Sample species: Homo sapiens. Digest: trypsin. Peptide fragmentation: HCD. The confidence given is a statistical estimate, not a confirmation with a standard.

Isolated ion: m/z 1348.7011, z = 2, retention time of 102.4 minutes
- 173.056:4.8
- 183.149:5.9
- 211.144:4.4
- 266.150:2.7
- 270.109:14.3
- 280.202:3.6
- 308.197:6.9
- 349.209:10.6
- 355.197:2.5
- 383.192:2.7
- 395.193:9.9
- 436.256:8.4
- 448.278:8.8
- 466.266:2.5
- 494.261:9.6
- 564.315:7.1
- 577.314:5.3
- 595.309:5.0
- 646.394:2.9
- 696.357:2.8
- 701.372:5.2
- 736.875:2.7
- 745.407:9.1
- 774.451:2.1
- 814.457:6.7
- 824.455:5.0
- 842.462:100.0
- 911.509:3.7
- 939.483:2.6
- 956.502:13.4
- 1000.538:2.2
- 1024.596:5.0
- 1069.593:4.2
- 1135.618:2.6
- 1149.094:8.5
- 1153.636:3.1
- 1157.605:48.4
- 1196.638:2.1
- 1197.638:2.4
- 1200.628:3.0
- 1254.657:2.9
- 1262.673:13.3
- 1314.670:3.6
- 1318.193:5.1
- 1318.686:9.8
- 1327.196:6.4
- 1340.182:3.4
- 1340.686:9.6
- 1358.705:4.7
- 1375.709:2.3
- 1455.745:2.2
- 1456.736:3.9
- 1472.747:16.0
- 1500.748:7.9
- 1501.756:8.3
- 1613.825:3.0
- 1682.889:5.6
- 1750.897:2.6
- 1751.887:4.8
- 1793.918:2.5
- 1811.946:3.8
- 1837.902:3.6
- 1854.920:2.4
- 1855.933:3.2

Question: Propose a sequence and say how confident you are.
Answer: (carb)-EPLPPIQQHIWNMLNPPAEVTTK
Confidence: confident, 99%

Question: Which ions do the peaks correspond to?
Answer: 173.056 -> b(1)+; 183.149 -> int. PL-CO; 211.144 -> int. PL; 266.150 -> int. PPA; 270.109 -> b(2)+; 308.197 -> int. PLP; 349.209 -> y(3)+; 355.197 -> a(3)+; 383.192 -> b(3)+; 395.193 -> int. PPAE; 436.256 -> int. PPIQ; 448.278 -> y(4)+; 494.261 -> int. PPAEV; 564.315 -> int. PPIQQ; 577.314 -> y(5)+; 595.309 -> int. PPAEVT; 646.394 -> int. PLPPIQ; 701.372 -> int. PPIQQH; 745.407 -> y(7)+; 824.455 -> y(8)-H2O+; 842.462 -> y(8)+; 939.483 -> y(9)-NH3+; 956.502 -> y(9)+; 1069.593 -> y(10)+; 1149.094 -> y(20)-NH3++; 1157.605 -> y(20)++; 1196.638 -> b(10)+; 1197.638 -> b(10)+ M+1; 1200.628 -> y(11)+; 1262.673 -> y(22)++; 1314.670 -> y(12)+; 1340.182 -> precursor-NH3++; 1340.686 -> precursor-NH3++ M+1; 1500.748 -> y(13)+; 1501.756 -> y(13)+ M+1; 1613.825 -> y(14)+; 1750.897 -> y(15)+; 1751.887 -> y(15)+ M+1; 1837.902 -> b(15)-NH3+; 1854.920 -> b(15)+; 1855.933 -> b(15)+ M+1

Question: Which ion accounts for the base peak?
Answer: Peak m/z 842.462 -> y(8)+: the last 8 residues (PPAEVTTK), charge 1+.